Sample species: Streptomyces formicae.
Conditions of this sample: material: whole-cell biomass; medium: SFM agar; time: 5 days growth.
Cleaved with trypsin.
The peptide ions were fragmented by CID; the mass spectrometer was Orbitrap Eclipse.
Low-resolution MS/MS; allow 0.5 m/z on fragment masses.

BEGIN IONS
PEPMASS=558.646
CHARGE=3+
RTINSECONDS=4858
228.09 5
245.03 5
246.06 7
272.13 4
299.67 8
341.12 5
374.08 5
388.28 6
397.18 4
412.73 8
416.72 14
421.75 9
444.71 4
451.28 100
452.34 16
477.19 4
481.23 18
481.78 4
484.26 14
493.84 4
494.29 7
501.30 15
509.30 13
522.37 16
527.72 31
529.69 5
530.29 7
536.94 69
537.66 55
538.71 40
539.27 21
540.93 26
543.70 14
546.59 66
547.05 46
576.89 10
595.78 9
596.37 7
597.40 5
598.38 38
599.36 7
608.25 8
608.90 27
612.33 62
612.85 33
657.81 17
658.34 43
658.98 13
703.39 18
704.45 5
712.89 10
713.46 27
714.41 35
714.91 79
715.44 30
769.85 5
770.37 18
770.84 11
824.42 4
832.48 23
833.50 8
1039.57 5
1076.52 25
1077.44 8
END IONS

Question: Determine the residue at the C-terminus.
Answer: K, that is, lysine.

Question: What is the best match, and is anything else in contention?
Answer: [+304.2071]-LDGLEEDFK[+304.2071]
Confidence: 99%

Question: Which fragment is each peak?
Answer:
* 451.28 = y1
* 598.38 = y2
* 299.67 = y2++
* 713.46 = y3
* 421.75 = y4++
* 703.39 = b4
* 832.48 = b5
* 416.72 = b5++
* 481.23 = b6++
* 1076.52 = b7
* 539.27 = b7++
* 612.33 = b8++
* 824.42 = y4-H2O
* 412.73 = y4-H2O++
* 477.19 = y5-H2O++
* 452.34 = y1 isotope
* 599.36 = y2 isotope
* 704.45 = b4 isotope
* 833.50 = b5 isotope
* 1077.44 = b7 isotope

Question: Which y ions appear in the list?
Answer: y1, y2, y3 and y4.

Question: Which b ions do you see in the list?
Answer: b4, b5, b6, b7 and b8.

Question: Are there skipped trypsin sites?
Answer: Missed sites: 0.